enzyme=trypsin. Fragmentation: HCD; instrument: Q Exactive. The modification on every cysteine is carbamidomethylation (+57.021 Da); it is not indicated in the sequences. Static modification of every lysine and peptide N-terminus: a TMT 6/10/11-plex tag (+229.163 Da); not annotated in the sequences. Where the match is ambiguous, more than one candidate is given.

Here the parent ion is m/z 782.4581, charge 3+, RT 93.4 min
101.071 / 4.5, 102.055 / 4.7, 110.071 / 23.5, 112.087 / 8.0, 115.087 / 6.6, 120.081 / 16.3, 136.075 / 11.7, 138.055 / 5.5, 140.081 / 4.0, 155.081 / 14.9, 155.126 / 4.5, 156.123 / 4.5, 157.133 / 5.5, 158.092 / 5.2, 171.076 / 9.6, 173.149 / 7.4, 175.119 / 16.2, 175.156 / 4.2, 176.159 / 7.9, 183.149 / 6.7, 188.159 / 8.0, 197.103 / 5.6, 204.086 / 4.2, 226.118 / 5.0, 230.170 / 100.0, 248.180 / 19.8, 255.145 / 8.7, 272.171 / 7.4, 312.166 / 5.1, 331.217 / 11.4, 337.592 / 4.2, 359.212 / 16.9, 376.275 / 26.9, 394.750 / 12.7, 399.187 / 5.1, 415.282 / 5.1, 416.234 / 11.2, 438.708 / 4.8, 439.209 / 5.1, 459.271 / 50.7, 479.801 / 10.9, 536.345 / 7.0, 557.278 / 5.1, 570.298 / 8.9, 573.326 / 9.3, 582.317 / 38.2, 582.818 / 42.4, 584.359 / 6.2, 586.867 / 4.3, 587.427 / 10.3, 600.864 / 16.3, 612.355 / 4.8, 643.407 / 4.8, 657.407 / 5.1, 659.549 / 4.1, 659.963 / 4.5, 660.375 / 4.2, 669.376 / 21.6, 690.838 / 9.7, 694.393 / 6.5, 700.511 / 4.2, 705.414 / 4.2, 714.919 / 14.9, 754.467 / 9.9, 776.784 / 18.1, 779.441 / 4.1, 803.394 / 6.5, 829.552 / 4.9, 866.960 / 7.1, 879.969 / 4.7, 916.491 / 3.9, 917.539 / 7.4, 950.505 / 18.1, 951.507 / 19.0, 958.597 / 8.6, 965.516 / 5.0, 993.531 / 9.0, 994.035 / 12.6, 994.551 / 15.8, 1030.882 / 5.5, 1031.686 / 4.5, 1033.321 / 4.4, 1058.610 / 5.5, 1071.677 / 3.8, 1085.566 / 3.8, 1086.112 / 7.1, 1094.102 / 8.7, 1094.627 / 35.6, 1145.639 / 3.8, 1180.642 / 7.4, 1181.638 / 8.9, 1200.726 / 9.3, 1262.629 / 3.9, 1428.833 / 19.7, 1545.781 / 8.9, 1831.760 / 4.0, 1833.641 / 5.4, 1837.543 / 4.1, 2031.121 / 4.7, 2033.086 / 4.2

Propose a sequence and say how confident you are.
1) KLEELELDEQQRK [99%]

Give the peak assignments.
376.275 is y1, 394.750 is y4 2+, 917.539 is y5, 459.271 is y5 2+, 1145.639 is y7, 573.326 is y7 2+, 694.393 is y9 2+, 879.969 is y12 2+, 587.427 is b1, 700.511 is b2, 829.552 is b3, 415.282 is b3 2+, 958.597 is b4, 479.801 is b4 2+, 1071.677 is b5, 536.345 is b5 2+, 1200.726 is b6, 600.864 is b6 2+, 657.407 is b7 2+, 1428.833 is b8, 714.919 is b8 2+, 779.441 is b9 2+, 643.407 is y3-NH3, 776.784 is precursor-NH3 3+, 101.071 is Q immonium, 102.055 is E immonium, 112.087 is R-NH3 immonium, 230.170 is intact tag

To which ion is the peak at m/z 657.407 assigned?
You are looking at b7 2+ at m/z 657.407, which corresponds to the first 7 residues (KLEELEL), charge 2+.

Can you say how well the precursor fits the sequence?
The expected m/z is 782.4596, making the error -2.0 ppm.

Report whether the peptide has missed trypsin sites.
2 altogether: after K1 and R12.